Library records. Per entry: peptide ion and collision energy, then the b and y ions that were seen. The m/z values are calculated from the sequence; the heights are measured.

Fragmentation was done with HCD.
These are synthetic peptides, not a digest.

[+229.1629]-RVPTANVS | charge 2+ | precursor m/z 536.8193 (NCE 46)
106.0499	14	y1+
205.1183	14	y2+
342.2237	42	b4++
377.7423	37	b5++
386.2713	83	b1+
434.7637	88	b6++
485.3397	18	b2+
588.2988	6	y6+
683.4402	31	b4+
754.4773	47	b5+
868.5202	100	b6+

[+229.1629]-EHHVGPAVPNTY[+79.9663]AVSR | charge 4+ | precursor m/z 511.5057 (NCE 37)
175.1190	14	y1+
262.1510	26	y2+
317.1689	42	b3++
359.2128	8	b1+
361.2194	13	y3+
366.7032	27	b4++
388.6706	7	y6++
395.2139	44	b5++
432.2565	34	y4+
443.7403	23	b6++
479.2588	100	b7++
494.2184	22	y8++
496.2717	37	b2+
528.7930	54	b8++
577.3194	2	b9++
633.3306	25	b3+
634.3409	10	b10++
675.2862	22	y5+
732.3990	16	b4+
776.3339	18	y6+
789.4205	8	b5+
890.3768	13	y7+
957.5104	3	b7+
987.4296	3	y8+
1056.5787	2	b8+

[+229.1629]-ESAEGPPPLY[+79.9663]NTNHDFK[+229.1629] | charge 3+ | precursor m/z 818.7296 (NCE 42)
359.2128	15	b1+
376.2757	23	y1+
388.2186	6	y4++
445.2401	2	y5++
446.2448	17	b2+
517.2819	27	b3+
523.3442	43	y2+
638.3711	24	y3+
646.3245	24	b4+
703.3460	100	b5+
775.4300	10	y4+
779.3687	2	y10++
800.3987	11	b6+
827.8950	2	y11++
889.4730	4	y5+
897.4515	2	b7+
990.5206	3	y6+
1104.5636	2	y7+
1107.5884	2	b9+
1557.7300	1	y10+

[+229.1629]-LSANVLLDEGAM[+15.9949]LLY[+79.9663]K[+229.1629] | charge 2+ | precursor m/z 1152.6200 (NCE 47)
343.2543	51	b1+
376.2757	40	y1+
430.2863	54	b2+
501.3234	38	b3+
615.3663	100	b4+
619.3054	14	y2+
714.4348	45	b5+
732.3895	9	y3+
827.5188	27	b6+
845.4735	6	y4+
940.6029	7	b7+
1055.6299	12	b8+
1184.6724	2	b9+
1241.6938	3	b10+

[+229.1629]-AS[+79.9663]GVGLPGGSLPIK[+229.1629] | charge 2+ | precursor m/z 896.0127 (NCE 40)
301.2073	29	b1+
376.2757	83	y1+
468.2057	4	b2+
489.3598	8	y2+
586.4125	100	y3+
624.2955	8	b4+
681.3170	11	b5+
699.4966	10	y4+
786.5287	4	y5+
794.4011	11	b6+
843.5501	4	y6+
900.5716	4	y7+
997.6243	44	y8+
1110.7084	4	y9+
1167.7299	6	y10+
1323.8197	3	y12+

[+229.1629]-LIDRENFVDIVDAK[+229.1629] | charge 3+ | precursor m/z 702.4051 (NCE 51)
343.2543	100	b1+
364.2368	11	b4++
376.2757	41	y1+
428.7581	5	b5++
447.3128	80	y2+
456.3383	51	b2+
485.7796	13	b6++
559.3138	7	b7++
562.3398	27	y3+
571.3653	85	b3+
608.8480	4	b8++
661.4082	10	y4+
666.3615	30	b9++
727.4664	3	b4+
774.4922	4	y5+
856.5090	2	b5+
889.5192	2	y6+
970.5519	4	b6+
1117.6204	2	b7+
1216.6887	1	b8+
1331.7157	8	b9+

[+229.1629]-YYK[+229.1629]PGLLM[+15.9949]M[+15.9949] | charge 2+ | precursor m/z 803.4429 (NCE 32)
166.0532	6	y1+
313.0887	12	y2+
393.2336	21	b1+
426.1727	3	y3+
505.8074	2	b4++
534.3181	17	b5++
556.2969	14	b2+
590.8602	72	b6++
647.4022	100	b7++
693.3310	13	y6+
720.9199	29	b8++
913.5547	31	b3+
1050.5889	1	y7+
1067.6290	5	b5+
1180.7130	9	b6+
1213.6522	2	y8+
1293.7971	7	b7+

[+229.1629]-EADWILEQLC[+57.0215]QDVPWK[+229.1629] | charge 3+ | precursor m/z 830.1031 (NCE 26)
330.2076	17	y3++
376.2757	14	y1+
545.2769	4	b3+
562.3550	4	y2+
659.4078	100	y3+
731.3562	7	b4+
758.4763	7	y4+
844.4402	25	b5+
873.5032	9	y5+
957.5243	21	b6+
1001.5618	4	y6+
1086.5669	15	b7+
1161.5924	8	y7+
1214.6255	15	b8+
1327.7096	18	b9+
1487.7402	2	b10+

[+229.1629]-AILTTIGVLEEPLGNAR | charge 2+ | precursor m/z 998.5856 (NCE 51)
175.1190	20	y1+
246.1561	5	y2+
301.2073	100	b1+
360.1990	2	y3+
414.2914	43	b2+
417.2205	4	y4+
527.3754	18	b3+
530.3045	2	y5+
627.3573	13	y6+
628.4232	10	b4+
729.4708	11	b5+
756.3999	2	y7+
842.5549	2	b6+
899.5764	7	b7+

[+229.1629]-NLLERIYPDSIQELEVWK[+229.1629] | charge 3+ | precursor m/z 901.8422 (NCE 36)
344.2131	9	b1+
376.2757	100	y1+
428.2661	13	b5++
457.2972	8	b2+
562.3550	51	y2+
566.3398	8	b7++
570.3813	8	b3+
661.4235	30	y3+
672.3797	64	b9++
715.8957	19	b10++
772.4377	13	b11++
790.4661	28	y4+
836.4670	26	b12++
900.9883	55	b13++
903.5501	21	y5+
957.5303	11	b14++
1022.0516	38	b15++
1032.5928	15	y6+
1071.5858	13	b16++
1131.6724	11	b7+
1343.7521	9	b9+
1360.7673	15	y9+
1543.8682	6	b11+

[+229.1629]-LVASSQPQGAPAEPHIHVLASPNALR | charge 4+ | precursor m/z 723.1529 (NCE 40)
175.1190	24	y1+
285.6715	1	y5++
288.2030	4	y2+
343.2543	64	b1+
359.2401	4	y3+
421.2481	4	y8++
442.3227	88	b2+
513.3598	76	b3+
539.3118	5	y10++
570.3358	18	y5+
600.3918	63	b4+
617.3392	9	y18+++
657.3679	20	y6+
664.3833	4	y12++
687.4238	39	b5+
712.9097	20	y13++
728.4050	32	y7+
812.9495	2	y15++
815.4824	53	b6+
841.4890	70	y8+
861.4759	13	y16++
925.5052	4	y18++
940.5574	50	y9+
1077.6163	100	y10+
1190.7004	29	y11+
1327.7593	9	y12+
1424.8121	28	y13+
1553.8547	2	y14+
1624.8918	3	y15+
1721.9446	5	y16+